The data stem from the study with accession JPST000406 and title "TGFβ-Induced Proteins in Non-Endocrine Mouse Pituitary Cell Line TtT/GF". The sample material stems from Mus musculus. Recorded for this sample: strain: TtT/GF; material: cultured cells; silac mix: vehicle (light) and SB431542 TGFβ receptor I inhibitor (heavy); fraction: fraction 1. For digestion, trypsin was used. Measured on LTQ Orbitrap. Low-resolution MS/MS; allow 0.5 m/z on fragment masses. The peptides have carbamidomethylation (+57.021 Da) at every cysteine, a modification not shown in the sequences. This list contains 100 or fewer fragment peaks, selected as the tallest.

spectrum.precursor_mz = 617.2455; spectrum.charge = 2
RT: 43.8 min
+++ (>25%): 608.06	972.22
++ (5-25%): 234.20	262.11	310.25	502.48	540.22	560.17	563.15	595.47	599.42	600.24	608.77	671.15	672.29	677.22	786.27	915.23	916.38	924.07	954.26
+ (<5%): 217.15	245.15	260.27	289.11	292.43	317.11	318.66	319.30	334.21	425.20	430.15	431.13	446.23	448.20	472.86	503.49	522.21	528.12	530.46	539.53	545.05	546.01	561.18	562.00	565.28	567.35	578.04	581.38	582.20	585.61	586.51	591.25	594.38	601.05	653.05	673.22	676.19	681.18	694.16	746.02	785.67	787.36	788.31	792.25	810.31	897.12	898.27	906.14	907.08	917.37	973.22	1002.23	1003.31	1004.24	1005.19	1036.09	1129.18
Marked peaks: y8 (972.22); prec-H2O++ (608.06); y6 (786.27); a2 (234.20); y9++ (560.17); b2 (262.11); y5 (671.15); y2 (310.25); y4 (540.22); b8 (924.07); y7 (915.23); b6-NH3 (677.22); y5 iso1 (672.29); b5 (563.15); y8-H2O (954.26); b4 (448.20); b5-NH3 (546.01); y3 (425.20); y6 iso1 (787.36); y8 iso1 (973.22); b4-NH3 (431.13); b3 (319.30)
Peptide: NFGEDMDDER[Label:13C(6)]
Est. probability: 99%
Lower-ranked matches: none close
Mods: a heavy SILAC label on R10; Formula: C42[13C]6H70N14O22S; Calculated mass: 1232.4711 Da; Explained intensity: 64%; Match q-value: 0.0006; Protein's organism: Mus musculus; Order not fixed by the main ion series: E9-R10